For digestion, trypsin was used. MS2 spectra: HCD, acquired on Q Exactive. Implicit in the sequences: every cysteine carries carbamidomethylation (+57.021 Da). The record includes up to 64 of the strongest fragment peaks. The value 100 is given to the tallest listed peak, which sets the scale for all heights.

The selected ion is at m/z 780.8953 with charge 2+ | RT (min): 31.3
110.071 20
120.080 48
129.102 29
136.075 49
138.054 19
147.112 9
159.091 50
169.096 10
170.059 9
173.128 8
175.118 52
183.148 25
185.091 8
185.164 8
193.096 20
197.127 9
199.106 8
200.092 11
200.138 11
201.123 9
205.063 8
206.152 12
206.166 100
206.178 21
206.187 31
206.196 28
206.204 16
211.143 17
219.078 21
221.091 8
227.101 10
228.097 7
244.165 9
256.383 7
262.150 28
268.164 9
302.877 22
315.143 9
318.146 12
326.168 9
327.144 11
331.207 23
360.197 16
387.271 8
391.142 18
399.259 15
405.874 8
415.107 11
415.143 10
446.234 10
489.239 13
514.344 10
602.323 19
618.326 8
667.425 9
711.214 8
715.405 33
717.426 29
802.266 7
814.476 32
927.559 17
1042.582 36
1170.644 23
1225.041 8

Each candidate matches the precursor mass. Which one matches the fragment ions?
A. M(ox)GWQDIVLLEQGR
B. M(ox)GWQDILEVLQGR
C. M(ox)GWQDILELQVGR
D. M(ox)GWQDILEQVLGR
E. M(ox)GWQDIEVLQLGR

A = M(ox)GWQDIVLLEQGR. Matched b and y ion counts: 11 for A, 8 for B, 8 for C, 7 for D and 7 for E.

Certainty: 99%
Interpreted peaks:
y1 175.118
W immonium 159.091
y9 1042.582
y6 715.405
y7 814.476
y10 1170.644
y5 602.323
b3 391.142
y8 927.559
y3 360.197
y4 489.239
b3-CH4SO 327.144
b2 205.063